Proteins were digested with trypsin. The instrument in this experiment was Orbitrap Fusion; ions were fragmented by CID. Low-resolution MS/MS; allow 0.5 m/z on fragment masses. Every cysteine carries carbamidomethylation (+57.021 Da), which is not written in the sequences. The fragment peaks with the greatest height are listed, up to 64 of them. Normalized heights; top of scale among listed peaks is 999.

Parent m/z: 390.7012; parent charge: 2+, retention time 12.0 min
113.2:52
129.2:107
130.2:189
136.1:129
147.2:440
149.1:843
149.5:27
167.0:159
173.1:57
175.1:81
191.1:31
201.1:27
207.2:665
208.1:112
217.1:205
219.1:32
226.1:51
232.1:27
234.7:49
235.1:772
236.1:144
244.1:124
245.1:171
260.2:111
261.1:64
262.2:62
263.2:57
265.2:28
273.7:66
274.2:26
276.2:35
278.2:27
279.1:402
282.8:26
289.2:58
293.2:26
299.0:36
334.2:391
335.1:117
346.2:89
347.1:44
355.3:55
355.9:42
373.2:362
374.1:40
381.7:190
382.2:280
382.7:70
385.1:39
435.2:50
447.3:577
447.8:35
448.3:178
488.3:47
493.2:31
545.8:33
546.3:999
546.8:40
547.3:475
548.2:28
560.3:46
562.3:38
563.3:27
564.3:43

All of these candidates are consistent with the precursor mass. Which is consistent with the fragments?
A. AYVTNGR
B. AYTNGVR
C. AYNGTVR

A
The b and y ions that match come to 10 for A, 6 for B and 6 for C.

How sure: very strong, 98%
Marked peaks: 175.1 = y1, 232.1 = y2, 346.2 = y3, 447.3 = y4, 546.3 = y5, 235.1 = b2, 334.2 = b3, 435.2 = b4, 217.1 = b2-H2O, 207.2 = a2, 381.7 = parent-H2O^2, 136.1 = immonium Y